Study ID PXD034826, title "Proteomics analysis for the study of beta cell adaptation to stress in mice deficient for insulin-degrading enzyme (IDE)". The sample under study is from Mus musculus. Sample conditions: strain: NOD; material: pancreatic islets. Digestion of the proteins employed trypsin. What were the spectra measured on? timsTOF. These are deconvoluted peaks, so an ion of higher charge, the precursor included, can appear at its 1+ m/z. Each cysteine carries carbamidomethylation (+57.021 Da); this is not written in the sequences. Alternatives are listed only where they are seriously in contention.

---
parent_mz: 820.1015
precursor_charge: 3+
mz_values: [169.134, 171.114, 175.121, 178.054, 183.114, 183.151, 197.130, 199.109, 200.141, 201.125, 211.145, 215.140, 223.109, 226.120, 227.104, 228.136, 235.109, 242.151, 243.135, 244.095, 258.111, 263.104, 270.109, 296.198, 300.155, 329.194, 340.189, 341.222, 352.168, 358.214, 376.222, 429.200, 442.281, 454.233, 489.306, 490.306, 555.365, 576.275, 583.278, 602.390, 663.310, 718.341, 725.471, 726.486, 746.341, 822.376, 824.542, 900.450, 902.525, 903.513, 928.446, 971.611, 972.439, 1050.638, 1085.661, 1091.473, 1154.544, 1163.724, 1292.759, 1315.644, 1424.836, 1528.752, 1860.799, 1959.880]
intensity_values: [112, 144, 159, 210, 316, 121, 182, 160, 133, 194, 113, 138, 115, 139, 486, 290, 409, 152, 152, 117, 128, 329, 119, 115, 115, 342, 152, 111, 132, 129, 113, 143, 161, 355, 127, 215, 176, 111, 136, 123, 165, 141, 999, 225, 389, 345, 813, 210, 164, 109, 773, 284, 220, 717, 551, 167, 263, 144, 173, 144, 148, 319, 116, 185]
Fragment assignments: no ion series assigned
What it could be: unassigned